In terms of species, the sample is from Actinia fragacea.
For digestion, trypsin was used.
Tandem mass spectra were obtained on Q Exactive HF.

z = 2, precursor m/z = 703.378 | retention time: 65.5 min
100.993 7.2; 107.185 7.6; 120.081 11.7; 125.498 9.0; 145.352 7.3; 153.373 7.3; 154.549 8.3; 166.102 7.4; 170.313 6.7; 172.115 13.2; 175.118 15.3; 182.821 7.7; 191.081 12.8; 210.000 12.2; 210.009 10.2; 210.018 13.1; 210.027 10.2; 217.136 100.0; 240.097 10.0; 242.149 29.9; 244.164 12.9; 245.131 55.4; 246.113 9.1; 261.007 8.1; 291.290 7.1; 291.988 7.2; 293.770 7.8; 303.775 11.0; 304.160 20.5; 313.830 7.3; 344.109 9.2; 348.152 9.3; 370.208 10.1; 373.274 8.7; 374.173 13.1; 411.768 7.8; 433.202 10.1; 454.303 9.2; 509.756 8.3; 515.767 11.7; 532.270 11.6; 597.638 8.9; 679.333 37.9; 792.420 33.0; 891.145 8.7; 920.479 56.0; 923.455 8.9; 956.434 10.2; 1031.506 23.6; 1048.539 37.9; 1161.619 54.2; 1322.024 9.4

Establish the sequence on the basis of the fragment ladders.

Converting the precursor at m/z 703.378 (2+) to neutral mass gives 1404.741 Da.

Start at 19.018 (water plus a proton) and follow the y series from the C-terminus:
y1 175.118: +156.100 = R
y2 304.160: +129.042 = E
y3 433.202: +129.042 = E
y4 532.270: +99.068 = V
y5 679.333: +147.063 = F
y6 792.420: +113.087 = L/I
y7 920.479: +128.059 = Q
y8 1048.539: +128.060 = Q
y9 1161.619: +113.080 = L/I
Intact peptide (MH+) less the final y ion: 244.13 = a mass that would fit F + P, or L/I + M

Combined: (244.13 Da)LQQLFVEER. These steps give only the mass of each gap. Leu and Ile weigh the same, so both are written L.

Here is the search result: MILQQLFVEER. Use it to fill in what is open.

MI accounts for the 244.13 gap (calc. 244.125).
Calculated mass 1404.744 Da; observed 1404.741 Da.

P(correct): 99%
Labelled peaks: 120.081 [Imm-F]; 175.118 [y(1)]; 217.136 [a(2)]; 242.149 [internal LQ]; 245.131 [b(2)]; 304.160 [y(2)]; 370.208 [internal LQQ]; 433.202 [y(3)]; 515.767 [y(8)-H2O++]; 532.270 [y(4)]; 679.333 [y(5)]; 792.420 [y(6)]; 920.479 [y(7)]; 1031.506 [y(8)-NH3]; 1048.539 [y(8)]; 1161.619 [y(9)]